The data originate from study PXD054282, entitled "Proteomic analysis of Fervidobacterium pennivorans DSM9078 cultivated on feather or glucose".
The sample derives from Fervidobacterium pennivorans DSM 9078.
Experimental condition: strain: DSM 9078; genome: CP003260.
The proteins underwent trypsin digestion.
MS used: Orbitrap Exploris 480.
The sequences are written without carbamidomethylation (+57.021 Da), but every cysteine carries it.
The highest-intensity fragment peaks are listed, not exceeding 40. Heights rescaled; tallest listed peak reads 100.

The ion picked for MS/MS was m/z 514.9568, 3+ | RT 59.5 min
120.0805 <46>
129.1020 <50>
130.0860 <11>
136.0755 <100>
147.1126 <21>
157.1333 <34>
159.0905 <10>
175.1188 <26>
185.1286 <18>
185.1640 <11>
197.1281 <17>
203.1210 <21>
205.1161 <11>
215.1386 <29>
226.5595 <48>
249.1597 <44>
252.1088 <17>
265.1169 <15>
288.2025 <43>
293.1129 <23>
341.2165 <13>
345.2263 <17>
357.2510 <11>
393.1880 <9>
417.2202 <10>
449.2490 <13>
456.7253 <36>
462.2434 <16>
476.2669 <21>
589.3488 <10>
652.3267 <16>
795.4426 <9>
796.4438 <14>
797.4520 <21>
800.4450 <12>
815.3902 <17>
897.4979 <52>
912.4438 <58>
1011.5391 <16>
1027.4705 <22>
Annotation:
175.1188: y(1) +R
288.2025: y(2) +I
345.2263: y(3) +G
476.2669: y(4) +M
589.3488: y(5) +I
800.4450: y(7) +PN
897.4979: y(8) +P
449.2490: y(8)^2
1011.5391: y(9) +N
185.1286: b(2) +LA
157.1333: a(2)
462.2434: int(PLHN)
Sequence: LAPLHNPPNIMGIR
Confidence: confident, 99%
Close rivals: none
PTMs: none
Cleavages seen: 9 of 13
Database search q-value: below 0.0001
Source protein: Acetate kinase (ackA, H9UAT5)
Location: 118-131
Neutral mass: 1541.849 Da
Order not shown by the fragments: L1-A2, P3-H5, P8-N9